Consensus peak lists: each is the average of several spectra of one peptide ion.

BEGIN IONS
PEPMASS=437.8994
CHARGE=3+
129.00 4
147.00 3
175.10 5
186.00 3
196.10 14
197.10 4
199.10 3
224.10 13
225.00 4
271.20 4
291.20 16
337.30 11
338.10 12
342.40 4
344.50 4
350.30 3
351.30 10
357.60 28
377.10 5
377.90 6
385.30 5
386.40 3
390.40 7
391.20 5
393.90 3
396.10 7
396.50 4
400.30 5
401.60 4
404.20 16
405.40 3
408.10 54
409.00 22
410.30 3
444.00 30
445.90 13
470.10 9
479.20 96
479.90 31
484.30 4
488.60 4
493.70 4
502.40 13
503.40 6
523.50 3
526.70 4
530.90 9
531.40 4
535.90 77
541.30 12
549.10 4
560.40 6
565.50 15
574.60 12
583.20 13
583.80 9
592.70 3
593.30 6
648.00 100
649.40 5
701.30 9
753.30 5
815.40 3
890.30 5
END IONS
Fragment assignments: 147.00 [y1], 224.10 [b2-H2O], 291.20 [y3], 337.30 [b3-H2O], 338.10 [b3-NH3], 351.30 [y6²⁺], 357.60 [y10³⁺], 404.20 [y4], 405.40 [y4 M+1], 408.10 [y7²⁺], 444.00 [y8²⁺], 445.90 [b8-H2O²⁺], 479.20 [y9²⁺], 502.40 [b9-H2O²⁺], 530.90 [b10-H2O²⁺], 535.90 [y10²⁺], 541.30 [y5], 583.20 [b11²⁺ or y11-H2O²⁺], 701.30 [y6], 815.40 [y7]
Ranked matches: {"QLLAANC(+57.02)HIGSK": 0.99}
Monoisotopic mass: 1310.6765 Da; Share of listed intensity explained: 54%; Source protein: Small ribosomal subunit protein uS2A (rps001, Q9Y7L8); Residues: 19-30

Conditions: The sample material stems from Schizosaccharomyces pombe. Fragmentation by CID. Fragment masses are of low resolution, good to about 0.5 m/z.